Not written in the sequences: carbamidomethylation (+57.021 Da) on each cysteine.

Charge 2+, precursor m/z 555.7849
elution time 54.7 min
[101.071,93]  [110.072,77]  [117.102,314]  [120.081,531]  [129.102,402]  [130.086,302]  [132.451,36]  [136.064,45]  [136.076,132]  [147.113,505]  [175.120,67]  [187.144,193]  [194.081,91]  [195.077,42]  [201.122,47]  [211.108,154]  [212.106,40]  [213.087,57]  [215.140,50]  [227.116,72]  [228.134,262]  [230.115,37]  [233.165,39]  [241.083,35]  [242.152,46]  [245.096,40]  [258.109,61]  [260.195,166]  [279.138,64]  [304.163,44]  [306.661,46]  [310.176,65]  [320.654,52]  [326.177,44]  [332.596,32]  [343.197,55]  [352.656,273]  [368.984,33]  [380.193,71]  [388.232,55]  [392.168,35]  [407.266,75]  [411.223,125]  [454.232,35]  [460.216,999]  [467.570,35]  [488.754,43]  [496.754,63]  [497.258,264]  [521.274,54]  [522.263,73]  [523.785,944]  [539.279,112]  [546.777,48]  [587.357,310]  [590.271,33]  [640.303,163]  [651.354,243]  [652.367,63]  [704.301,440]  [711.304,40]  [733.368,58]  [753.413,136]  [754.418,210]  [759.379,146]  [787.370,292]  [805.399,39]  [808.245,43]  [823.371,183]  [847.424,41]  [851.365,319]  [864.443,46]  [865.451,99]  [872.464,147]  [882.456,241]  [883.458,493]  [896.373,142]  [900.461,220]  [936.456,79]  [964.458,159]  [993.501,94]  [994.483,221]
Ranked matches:
1) SRTDPM(+15.99)FLK [highly likely, 95%]
Monoisotopic mass: 1109.5539 Da
Precursor mass error: +1.2 ppm
Bonds covered: 5 of 8
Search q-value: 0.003
Measured neutral mass: 1109.555 Da
Matched peaks:
120.081	imm(F)
129.102	y1-H2O
130.086	y1-NH3
147.113	y1
227.116	b2-NH3
260.195	y2
279.138	b5++
326.177	y5++
352.656	b6++
407.266	y3
460.216	b4
523.785	parent-CH4SO++
546.777	parent-H2O++
587.357	y5-CH4SO
640.303	b6-CH4SO
651.354	y5
704.301	b6
787.370	b7-CH4SO
823.371	a7
851.365	b7
900.461	b8-CH4SO
936.456	a8
964.458	b8

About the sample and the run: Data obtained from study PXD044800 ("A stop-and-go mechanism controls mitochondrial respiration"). Species: Saccharomyces cerevisiae. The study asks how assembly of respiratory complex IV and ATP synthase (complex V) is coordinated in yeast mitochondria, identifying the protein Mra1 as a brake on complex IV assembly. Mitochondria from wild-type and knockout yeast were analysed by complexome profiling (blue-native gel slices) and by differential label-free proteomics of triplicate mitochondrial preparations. Sample conditions: material: mitochondria. The digestion used trypsin. Spectra were acquired on Orbitrap Exploris 480.